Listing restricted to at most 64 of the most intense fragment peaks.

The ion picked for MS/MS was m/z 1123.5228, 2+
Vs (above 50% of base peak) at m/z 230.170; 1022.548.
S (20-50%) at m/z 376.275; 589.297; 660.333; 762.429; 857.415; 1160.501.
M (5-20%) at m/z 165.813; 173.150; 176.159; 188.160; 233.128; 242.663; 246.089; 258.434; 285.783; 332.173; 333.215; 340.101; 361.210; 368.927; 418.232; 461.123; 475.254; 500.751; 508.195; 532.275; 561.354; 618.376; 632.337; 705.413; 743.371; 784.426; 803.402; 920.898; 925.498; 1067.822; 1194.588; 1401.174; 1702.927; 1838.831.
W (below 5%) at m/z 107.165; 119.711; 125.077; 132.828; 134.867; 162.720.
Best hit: (+229.16)-MGGGGAM(+15.99)NMGDPYGSGGQK(+229.16)
Confidence in the match: 55%
Other possibilities: (+229.16)-MGGGGAMNM(+15.99)GDPYGSGGQK(+229.16) - 45%
Annotation for the leading candidate: tag ion (230.170); internal NM (246.089); a1 (333.215); b1 (361.210); y1 (376.275); b2 (418.232); b3 (475.254); b4 (532.275); y3 (561.354); b5 (589.297); y4 (618.376); a6 (632.337); b6 (660.333); y5 (705.413); b7-CH4SO (743.371); y6 (762.429); b8-CH4SO (857.415); y7 (925.498); y8 (1022.548); b11-CH4SO (1160.501); y10 (1194.588)

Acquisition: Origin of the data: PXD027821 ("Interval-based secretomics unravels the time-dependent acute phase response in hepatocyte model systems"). The sample was taken from Homo sapiens. Conditions of this sample: material: secretome (cell culture supernatant). The protein sample was treated with trypsin for digestion. Acquisition instrument: Q Exactive.